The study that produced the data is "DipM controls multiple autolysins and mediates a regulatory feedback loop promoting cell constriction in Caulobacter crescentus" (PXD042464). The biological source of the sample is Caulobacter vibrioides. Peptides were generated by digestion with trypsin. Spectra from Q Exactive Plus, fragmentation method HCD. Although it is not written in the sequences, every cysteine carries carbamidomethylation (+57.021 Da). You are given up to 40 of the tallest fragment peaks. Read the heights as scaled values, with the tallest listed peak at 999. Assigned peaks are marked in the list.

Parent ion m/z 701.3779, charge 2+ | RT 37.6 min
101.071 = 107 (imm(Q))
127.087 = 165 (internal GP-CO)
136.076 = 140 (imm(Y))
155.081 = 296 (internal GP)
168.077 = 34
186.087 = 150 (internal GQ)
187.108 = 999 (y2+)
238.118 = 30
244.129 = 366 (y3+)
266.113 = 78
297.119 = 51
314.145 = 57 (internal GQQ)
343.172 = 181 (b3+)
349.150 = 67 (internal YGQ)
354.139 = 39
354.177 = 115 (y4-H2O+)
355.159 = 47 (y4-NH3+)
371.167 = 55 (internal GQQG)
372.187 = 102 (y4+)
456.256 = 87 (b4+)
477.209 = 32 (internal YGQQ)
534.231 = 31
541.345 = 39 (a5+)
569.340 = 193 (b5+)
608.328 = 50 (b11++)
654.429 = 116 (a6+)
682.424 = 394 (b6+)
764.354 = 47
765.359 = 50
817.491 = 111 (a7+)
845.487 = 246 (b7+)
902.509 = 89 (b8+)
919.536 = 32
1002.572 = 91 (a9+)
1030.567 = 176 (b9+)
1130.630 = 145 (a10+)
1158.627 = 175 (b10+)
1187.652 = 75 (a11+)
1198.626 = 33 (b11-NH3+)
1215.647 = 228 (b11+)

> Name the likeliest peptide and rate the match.
RADILLYGQQGPA (confident)

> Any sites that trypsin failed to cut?
The chain stayed uncut after R1, which makes 1.

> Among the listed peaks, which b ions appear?
b3, b4, b5, b6, b7, b8, b9, b10 and b11.